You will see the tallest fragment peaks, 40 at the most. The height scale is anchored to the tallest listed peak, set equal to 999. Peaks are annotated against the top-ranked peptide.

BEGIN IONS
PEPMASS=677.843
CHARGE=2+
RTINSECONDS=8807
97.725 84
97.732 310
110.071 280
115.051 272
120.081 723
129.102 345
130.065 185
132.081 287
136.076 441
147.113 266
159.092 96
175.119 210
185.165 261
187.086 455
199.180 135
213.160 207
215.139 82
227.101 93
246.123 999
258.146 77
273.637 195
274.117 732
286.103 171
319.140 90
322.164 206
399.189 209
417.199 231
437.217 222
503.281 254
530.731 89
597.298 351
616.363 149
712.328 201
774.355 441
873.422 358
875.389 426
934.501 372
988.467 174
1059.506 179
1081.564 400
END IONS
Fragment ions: 147.113 [y1+]; 503.281 [y4+]; 616.363 [y5+]; 934.501 [y8+]; 1081.564 [y9+]; 274.117 [b2+]; 129.102 [y1-H2O+]; 258.146 [y2-H2O+]; 246.123 [a2+]; 319.140 [internal FGN]; 120.081 [immonium F]; 159.092 [immonium W]
ID: SWFGNFINLEK
Estimated probability: 99%
Formula: C65H91N15O17; Theoretical neutral mass: 1353.6717 Da; Cleavages seen: 5 of 10; Source protein: Serine/threonine-protein kinase BRSK2 (Brsk2, Q69Z98); Taxon: Mus musculus; Observed mass: 1353.671 Da

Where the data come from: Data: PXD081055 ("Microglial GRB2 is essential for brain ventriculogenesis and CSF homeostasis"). The sample was prepared from Mus musculus. The sample: material: whole brain; genotype: microglia-specific Grb2 knockout (Cx3cr1-Cre Grb2 fl/fl); health: hydrocephalus. Digestion of the proteins employed trypsin. Peptides were fragmented with HCD and the spectra were recorded on Q Exactive Plus.